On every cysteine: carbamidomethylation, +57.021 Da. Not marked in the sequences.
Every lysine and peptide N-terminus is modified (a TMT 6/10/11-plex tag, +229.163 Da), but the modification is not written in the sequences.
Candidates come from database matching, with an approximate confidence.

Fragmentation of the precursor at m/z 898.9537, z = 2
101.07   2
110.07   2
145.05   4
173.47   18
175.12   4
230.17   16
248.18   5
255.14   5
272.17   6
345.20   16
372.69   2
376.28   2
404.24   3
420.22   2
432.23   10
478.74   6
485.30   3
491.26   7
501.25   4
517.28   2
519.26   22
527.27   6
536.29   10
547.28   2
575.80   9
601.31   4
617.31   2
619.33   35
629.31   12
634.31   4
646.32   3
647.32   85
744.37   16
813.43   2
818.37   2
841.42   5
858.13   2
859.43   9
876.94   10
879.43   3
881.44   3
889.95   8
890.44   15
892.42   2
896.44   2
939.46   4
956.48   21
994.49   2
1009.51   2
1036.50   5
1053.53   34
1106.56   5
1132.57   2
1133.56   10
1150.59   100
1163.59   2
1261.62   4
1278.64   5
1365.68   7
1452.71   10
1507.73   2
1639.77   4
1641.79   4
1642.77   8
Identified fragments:
m/z 175.12: y1 +R
m/z 272.17: y2 +P
m/z 547.28: y5 +SST
m/z 634.31: y6 +S
m/z 859.43: y8 +PQ
m/z 956.48: y9 +P
m/z 478.74: y9++
m/z 1053.53: y10 +P
m/z 527.27: y10++
m/z 1150.59: y11 +P
m/z 575.80: y11++
m/z 1278.64: y12 +Q
m/z 1365.68: y13 +S
m/z 1452.71: y14 +S
m/z 345.20: b1 +D
m/z 432.23: b2 +S
m/z 519.26: b3 +S
m/z 647.32: b4 +Q
m/z 744.37: b5 +P
m/z 841.42: b6 +P
m/z 1163.59: b9 +PPQ
m/z 255.14: y2-NH3
m/z 372.69: y7-H2O++
m/z 939.46: y9-NH3
m/z 1036.50: y10-NH3
m/z 1132.57: y11-H2O
m/z 1133.56: y11-NH3
m/z 1261.62: y12-NH3
m/z 501.25: b3-H2O
m/z 629.31: b4-H2O
m/z 1507.73: b13-H2O
m/z 404.24: a2
m/z 491.26: a3
m/z 619.33: a4
m/z 813.43: a6
m/z 889.95: parent-H2O++
m/z 890.44: parent-NH3++
m/z 420.22: internal QPPP
m/z 517.28: internal PPPPQ
m/z 101.07: imm(Q)
m/z 230.17: tag ion
Candidate: DSSQPPPPQSSSTPR
Chance of being right: 99%
Monoisotopic mass: 1795.8903 Da
Error: +1.4 ppm
Share of listed intensity explained: 83%
Bond coverage: 11 of 14
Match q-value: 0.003
From protein: VPS9 domain-containing protein (CTHT_0070730, G0SFG5)
Position in protein: 151-165
Taxon: Chaetomium thermophilum

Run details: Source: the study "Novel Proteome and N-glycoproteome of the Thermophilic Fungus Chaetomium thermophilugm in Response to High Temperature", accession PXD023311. Taxon: Thermochaetoides thermophila. Protease: trypsin. Spectra were recorded on Q Exactive Plus using HCD fragmentation.